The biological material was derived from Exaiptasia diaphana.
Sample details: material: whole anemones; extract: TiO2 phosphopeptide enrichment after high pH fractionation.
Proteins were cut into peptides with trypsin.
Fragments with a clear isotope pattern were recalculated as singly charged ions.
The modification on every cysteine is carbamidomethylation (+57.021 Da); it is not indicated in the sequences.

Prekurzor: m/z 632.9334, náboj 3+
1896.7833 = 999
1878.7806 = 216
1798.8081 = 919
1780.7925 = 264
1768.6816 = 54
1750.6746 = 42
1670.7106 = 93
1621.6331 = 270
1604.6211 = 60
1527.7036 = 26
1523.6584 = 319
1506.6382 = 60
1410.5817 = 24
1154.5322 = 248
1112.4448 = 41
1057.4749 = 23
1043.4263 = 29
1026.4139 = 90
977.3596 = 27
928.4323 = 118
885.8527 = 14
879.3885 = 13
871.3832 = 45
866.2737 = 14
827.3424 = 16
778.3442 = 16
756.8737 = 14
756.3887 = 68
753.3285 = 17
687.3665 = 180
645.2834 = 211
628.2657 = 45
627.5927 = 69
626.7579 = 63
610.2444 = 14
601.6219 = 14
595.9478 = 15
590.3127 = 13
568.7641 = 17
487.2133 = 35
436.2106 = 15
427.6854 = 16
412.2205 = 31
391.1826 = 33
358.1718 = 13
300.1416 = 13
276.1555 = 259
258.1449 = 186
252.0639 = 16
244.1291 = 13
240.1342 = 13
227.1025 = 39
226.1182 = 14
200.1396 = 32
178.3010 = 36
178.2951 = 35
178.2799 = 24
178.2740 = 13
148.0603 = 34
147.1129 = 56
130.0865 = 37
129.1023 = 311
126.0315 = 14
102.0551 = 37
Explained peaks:
ion	m/z
precursor	1896.7833
b15-H3PO4	1523.6584
y1-H2O	129.1023
b15	1621.6331
y2	276.1555
y11-H3PO4	1154.5322
b6	645.2834
y2-H2O	258.1449
y6	687.3665
y16-H3PO4	1670.7106
y9	1026.4139
y7-H3PO4	756.3887
y11 2+	626.7579
b15-NH3	1604.6211
y1	147.1129
y16	1768.6816
b8	871.3832
b6-NH3	628.2657
b16	1750.6746
b11-H3PO4	1112.4448
b2-NH3	227.1025
imm E	102.0551
y1-NH3	130.0865
b4	487.2133
y3	391.1826
AK internal	200.1396
PAKD internal	412.2205
b10	1043.4263
y13	1410.5817
y10-H3PO4	1057.4749
y15-H3PO4 2+	778.3442
y15 2+	827.3424
y7 2+	427.6854
b2-H2O	226.1182
b3	358.1718
b2	244.1291
y5	590.3127
Match: KDNEGTPEGDS(+79.97)PAKDEK (99%)
Modified residues: phosphorylation on S11
Theoretical neutral mass: 1895.7786 Da
Precursor mass error: -0.1 ppm
Matched intensity: 67%
Bonds covered: 12 of 16
Order not fixed by the main ion series: G5-T6, P7-E8, G9-D10, A13-K14